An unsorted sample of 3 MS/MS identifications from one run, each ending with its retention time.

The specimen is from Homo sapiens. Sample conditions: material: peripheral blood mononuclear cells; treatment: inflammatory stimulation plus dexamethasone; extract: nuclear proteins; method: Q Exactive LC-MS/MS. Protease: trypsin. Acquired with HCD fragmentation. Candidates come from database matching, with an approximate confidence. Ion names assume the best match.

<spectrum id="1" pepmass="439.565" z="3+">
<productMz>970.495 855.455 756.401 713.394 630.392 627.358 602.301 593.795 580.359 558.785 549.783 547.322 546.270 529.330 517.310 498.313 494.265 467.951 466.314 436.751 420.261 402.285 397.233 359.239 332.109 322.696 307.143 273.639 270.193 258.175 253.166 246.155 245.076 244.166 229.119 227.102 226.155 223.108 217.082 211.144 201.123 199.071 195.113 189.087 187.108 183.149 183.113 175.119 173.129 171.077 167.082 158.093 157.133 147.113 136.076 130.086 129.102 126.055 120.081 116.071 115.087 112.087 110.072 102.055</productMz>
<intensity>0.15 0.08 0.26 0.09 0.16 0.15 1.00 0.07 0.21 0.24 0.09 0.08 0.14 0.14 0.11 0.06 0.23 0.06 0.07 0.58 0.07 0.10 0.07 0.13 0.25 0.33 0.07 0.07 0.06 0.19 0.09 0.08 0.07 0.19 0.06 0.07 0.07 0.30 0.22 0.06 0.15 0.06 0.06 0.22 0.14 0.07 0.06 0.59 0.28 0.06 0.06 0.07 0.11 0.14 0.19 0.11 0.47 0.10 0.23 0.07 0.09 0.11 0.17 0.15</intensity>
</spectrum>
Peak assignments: {"y1": 175.119, "y2": 246.155, "y3": 359.239, "y4^2+": 258.175, "y5^2+": 322.696, "y7^2+": 436.751, "y8^2+": 494.265, "y9^2+": 558.785, "y10^2+": 602.301, "b2": 201.123, "y1-NH3": 158.093, "y4-NH3": 498.313, "y5-NH3": 627.358, "y6-NH3": 756.401, "y8-NH3": 970.495, "y9-H2O^2+": 549.783, "b2-H2O": 183.113, "a2": 173.129, "internal SE-CO": 189.087, "internal SE-H2O": 199.071, "internal SE": 217.082, "internal VE": 229.119, "internal ED": 245.076, "internal RL": 270.193, "internal SED": 332.109, "immonium E": 102.055, "immonium R-NH3": 112.087}
Rank 1: ISEDVEERLAR, 0.99
Eluted at 25.1 min

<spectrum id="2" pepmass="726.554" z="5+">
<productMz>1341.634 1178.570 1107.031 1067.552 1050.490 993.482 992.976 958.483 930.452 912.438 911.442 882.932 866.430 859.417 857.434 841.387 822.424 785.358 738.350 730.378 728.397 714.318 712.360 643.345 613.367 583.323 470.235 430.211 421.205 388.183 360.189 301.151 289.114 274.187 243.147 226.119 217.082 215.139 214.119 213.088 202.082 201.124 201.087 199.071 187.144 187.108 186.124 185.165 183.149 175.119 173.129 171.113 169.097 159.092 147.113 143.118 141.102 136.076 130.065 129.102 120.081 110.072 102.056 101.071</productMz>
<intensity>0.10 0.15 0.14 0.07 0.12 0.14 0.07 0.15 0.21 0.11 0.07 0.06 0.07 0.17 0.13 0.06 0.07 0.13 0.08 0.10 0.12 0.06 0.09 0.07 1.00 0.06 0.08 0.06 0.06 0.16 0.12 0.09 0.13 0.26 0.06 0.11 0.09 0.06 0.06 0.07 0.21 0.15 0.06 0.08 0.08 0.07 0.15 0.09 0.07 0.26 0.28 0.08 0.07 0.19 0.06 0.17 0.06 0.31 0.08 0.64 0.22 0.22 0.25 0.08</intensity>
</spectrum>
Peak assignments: {"y1": 175.119, "y2": 274.187, "y5": 613.367, "y6": 728.397, "y7": 857.434, "y8": 958.483, "y10": 1178.570, "y11": 1341.634, "y15^2+": 882.932, "y16^2+": 911.442, "y17^2+": 992.976, "y18^2+": 1050.490, "y19^2+": 1107.031, "y19^3+": 738.350, "b2": 243.147, "b6": 643.345, "b7": 730.378, "b8": 859.417, "b8^2+": 430.211, "b9": 930.452, "b2-NH3": 226.119, "b7-H2O": 712.360, "b8-H2O^2+": 421.205, "b9-H2O": 912.438, "internal LG-CO": 143.118, "internal VS-H2O": 169.097, "internal LG": 171.113, "internal NV-CO": 186.124, "internal VS": 187.108, "internal TL-CO": 187.144, "internal SE-H2O": 199.071, "internal EA": 201.087, "internal SN": 202.082, "internal DP": 213.088, "internal NV": 214.119, "internal TL": 215.139, "internal SE": 217.082, "internal SSN": 289.114, "internal SNV": 301.151, "internal VSSN": 388.183, "immonium E": 102.056, "immonium H": 110.072, "immonium Y": 136.076, "y17^2+ 13C": 993.482}
Rank 1: NKETLGSEAVSSNVIDYGHASKYGYTEDPLEVR, 0.98
Eluted at 116.7 min

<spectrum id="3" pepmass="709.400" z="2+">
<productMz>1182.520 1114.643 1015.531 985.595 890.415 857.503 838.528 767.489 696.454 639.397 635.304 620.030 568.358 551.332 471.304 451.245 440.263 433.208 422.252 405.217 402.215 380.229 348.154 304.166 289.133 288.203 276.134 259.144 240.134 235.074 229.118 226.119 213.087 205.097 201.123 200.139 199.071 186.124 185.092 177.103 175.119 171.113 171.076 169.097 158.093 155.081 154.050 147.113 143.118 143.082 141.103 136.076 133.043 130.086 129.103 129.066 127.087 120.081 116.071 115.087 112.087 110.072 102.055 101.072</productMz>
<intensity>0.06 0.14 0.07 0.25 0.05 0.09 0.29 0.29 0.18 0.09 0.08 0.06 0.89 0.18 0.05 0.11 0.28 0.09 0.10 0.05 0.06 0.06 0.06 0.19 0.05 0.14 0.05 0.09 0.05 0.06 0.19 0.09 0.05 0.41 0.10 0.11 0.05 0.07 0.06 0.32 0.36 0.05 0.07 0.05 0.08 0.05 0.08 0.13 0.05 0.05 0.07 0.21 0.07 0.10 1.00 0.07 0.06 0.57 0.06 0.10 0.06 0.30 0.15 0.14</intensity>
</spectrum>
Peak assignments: {"y1": 147.113, "y4": 471.304, "y5": 568.358, "y6": 696.454, "y7": 767.489, "y8": 838.528, "y9": 985.595, "y10": 1114.643, "b2": 205.097, "b3": 304.166, "b4": 433.208, "y1-H2O": 129.103, "y1-NH3": 130.086, "y5-NH3": 551.332, "a2": 177.103, "a4": 405.217, "internal AA-CO": 115.087, "internal PA-CO": 141.103, "internal AA": 143.082, "internal PA": 169.097, "internal AK": 200.139, "internal VE-CO": 201.123, "internal VE": 229.118, "internal EFA": 348.154, "internal PPAR": 422.252, "immonium E": 102.055, "immonium R-NH3": 112.087, "immonium F": 120.081}
Rank 1: GFVEFAAKPPARK, 0.99
Eluted at 24.5 min